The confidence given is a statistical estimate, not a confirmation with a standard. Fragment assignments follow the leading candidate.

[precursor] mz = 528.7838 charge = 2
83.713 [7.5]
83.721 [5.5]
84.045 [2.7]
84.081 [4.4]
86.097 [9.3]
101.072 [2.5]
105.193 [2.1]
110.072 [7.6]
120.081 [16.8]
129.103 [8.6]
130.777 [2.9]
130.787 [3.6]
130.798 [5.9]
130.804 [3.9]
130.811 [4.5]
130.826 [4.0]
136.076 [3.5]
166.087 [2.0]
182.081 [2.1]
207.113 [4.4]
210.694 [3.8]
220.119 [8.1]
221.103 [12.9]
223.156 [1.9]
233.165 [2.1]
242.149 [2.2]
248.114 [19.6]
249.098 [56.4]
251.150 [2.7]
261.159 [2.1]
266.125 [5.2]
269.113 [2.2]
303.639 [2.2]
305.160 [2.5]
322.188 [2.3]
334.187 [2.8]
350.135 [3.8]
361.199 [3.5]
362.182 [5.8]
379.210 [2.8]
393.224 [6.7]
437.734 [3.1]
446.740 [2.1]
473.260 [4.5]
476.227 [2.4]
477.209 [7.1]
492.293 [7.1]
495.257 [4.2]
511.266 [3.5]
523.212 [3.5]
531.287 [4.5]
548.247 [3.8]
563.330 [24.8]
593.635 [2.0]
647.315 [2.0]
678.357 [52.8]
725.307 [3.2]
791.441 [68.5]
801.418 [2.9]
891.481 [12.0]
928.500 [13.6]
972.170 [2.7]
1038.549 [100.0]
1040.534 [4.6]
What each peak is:
  166.087 y1 +F
  322.188 y2 +R
  393.224 y3 +A
  492.293 y4 +V
  563.330 y5 +A
  678.357 y6 +D
  791.441 y7 +I
  928.500 y8 +H
  266.125 b2 +QH
  379.210 b3 +I
  891.481 b8
  305.160 y2-NH3
  248.114 b2-H2O
  249.098 b2-NH3
  361.199 b3-H2O
  362.182 b3-NH3
  476.227 b4-H2O
  477.209 b4-NH3
  548.247 b5-NH3
  647.315 b6-NH3
  437.734 b8-NH3++
  101.072 a1
  223.156 int. HI-CO
  242.149 int. AVA
  251.150 int. HI
  84.045 Imm-Q-NH3
  86.097 Imm-L/I
  110.072 Imm-H
  120.081 Imm-F
Candidate: QHIDAVARF
Match probability: 99%
Formula: C47H73N15O13 | Calculated mass: 1055.5512 Da | Precursor error: +1.7 ppm | Cleavages seen: 8 of 8 | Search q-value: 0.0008 | Neutral mass: 1055.553 Da | Order taken from the database: none

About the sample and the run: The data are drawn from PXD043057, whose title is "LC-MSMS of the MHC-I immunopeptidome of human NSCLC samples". Taxon: Homo sapiens. Sample details: material: lung tumor tissue; clinical group: non-small cell lung carcinoma; extract: MHC class I immunoprecipitation (W6/32), eluted peptides. Undigested sample; no protease applied. MS used: orbitrap.